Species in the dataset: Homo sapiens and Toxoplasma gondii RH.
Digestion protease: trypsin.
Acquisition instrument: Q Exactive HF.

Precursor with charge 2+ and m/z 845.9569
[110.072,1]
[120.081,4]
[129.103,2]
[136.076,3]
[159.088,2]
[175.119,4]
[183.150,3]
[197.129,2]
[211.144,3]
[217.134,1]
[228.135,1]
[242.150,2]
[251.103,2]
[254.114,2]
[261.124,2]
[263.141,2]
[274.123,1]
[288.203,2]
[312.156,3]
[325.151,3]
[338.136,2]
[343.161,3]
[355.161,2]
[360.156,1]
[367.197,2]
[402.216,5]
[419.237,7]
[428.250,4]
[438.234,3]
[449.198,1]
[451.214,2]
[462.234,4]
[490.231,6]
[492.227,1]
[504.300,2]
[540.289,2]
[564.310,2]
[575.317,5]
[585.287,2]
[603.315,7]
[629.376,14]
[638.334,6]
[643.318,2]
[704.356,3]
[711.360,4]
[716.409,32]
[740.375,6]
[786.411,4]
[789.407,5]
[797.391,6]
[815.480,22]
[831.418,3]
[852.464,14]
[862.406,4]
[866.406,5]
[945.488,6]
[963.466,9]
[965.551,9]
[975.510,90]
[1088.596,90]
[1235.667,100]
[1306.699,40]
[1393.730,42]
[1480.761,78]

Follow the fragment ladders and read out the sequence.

For the precursor at m/z 845.9569 in charge state 2+, the neutral mass is 1689.899 Da.

y series from the C-terminal end, starting value H2O + H+ (19.018):
y1 175.119: +156.101 = R
y3 419.237: +244.118 = maybe F + P, or L/I + M; order not shown
y5 629.376: +210.139 = maybe L/I + P; order not shown
y7 815.480: +186.104 = maybe S + V; order not shown
y9 1088.596: +273.116 = maybe C(+57.02) + L/I, or S + W; order not shown
y10 1235.667: +147.071 = F
y11 1306.699: +71.032 = A
y12 1393.730: +87.031 = S
y13 1480.761: +87.031 = S
Interval from the last y ion to the full peptide (MH+): 210.15 = maybe L/I + P; order not shown

b ions read from the N-terminal end; the starting point is a proton (1.007):
b2 211.144: +210.137 = maybe L/I + P; order not shown
b ion 603.315: +392.171 = a stretch that the mass alone does not identify
b ion 716.409: +113.094 = L/I
b ion 975.510: +259.101 = maybe C(+57.02) + V, or M + Q; order not shown

Given the precursor mass, the b ion at 716.409 and the y ion at 815.480 break bonds that are 160.02 apart: C(+57.02)
Given the precursor mass, the b ion at 975.510 and the y ion at 815.480 break bonds that are 99.08 apart: V
Given the precursor mass, the b ion at 975.510 and the y ion at 629.376 break bonds that are 87.03 apart: S

Sequence with mass gaps: <210.137>SSAFLC(+57.02)VS<210.139><244.118>R. L = Leu or Ile.

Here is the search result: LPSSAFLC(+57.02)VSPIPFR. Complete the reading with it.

210.137: LP, 210.137 by calculation
210.139: PI, 210.137 by calculation
244.118: PF, 244.121 by calculation
Calculated mass 1689.891 Da; observed 1689.899 Da.

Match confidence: 0.99
Assignments: 120.081 (F immonium), 175.119 (y1), 183.150 (a2), 211.144 (b2), 274.123 (LC(+57.02) internal), 343.161 (PSSA internal), 367.197 (b4-H2O), 402.216 (y3-NH3), 419.237 (y3), 438.234 (b5-H2O), 490.231 (PSSAF internal), 492.227 (AFLC(+57.02) internal), 575.317 (a6), 603.315 (b6), 629.376 (y5), 716.409 (b7), 789.407 (y14 2+), 815.480 (y7), 975.510 (b9), 1088.596 (y9), 1235.667 (y10), 1306.699 (y11), 1393.730 (y12), 1480.761 (y13)